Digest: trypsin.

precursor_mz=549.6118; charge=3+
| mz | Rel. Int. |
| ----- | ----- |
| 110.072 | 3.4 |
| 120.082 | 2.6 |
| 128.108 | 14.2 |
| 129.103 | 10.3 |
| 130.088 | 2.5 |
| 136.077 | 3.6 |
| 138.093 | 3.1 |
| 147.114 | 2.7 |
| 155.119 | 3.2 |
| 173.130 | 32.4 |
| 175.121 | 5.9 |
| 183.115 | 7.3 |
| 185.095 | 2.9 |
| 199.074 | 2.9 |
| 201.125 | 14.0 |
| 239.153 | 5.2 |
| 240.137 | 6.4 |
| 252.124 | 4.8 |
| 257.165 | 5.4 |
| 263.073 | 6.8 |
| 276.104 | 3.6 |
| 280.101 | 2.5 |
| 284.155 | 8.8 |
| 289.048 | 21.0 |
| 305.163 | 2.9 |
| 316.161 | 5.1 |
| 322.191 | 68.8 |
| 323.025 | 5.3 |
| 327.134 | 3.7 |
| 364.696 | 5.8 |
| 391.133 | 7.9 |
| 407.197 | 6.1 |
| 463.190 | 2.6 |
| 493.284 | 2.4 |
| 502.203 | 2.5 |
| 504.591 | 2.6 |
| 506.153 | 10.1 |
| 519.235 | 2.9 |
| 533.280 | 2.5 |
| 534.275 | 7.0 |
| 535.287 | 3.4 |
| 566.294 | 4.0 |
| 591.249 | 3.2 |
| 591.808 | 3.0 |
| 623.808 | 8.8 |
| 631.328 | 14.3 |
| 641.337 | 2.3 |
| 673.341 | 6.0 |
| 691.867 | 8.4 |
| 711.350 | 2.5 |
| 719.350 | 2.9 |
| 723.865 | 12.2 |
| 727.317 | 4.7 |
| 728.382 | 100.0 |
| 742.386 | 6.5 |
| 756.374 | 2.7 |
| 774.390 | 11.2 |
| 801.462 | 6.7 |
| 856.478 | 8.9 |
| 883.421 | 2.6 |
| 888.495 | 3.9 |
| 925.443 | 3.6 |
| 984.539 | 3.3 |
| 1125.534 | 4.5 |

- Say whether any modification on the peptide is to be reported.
  Yes. Present: oxidation on M6.

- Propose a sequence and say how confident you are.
  VTTVDM[Oxidation]QKPPPDFR
Confidence: very strong, 99%
Alternatives: none found

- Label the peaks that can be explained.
  728.382 -> y6, 322.191 -> y2, 173.130 -> a2, 631.328 -> y5, 201.125 -> b2, 723.865 -> y12++, 774.390 -> y13++, 856.478 -> y7, 623.808 -> y10++, 691.867 -> y12-CH4SO++, 391.133 -> internal-DM[Oxidation]Q, 183.115 -> b2-H2O, 534.275 -> y4, 263.073 -> internal-DM[Oxidation], 742.386 -> y13-CH4SO++, 407.197 -> internal-PPPD, 673.341 -> y11++, 175.121 -> y1, 364.696 -> y6++, 257.165 -> internal-QK, 566.294 -> y9++, 276.104 -> internal-M[Oxidation]Q, 984.539 -> y8, 591.808 -> y10-CH4SO++, 305.163 -> y2-NH3, 120.082 -> imm. F, 463.190 -> internal-TVDM[Oxidation], 711.350 -> y6-NH3, 641.337 -> y11-CH4SO++

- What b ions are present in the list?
  b2.

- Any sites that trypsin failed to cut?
  None.

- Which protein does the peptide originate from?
  Chloride intracellular channel Clic (Clic, Q9VY78), residues 63 to 76.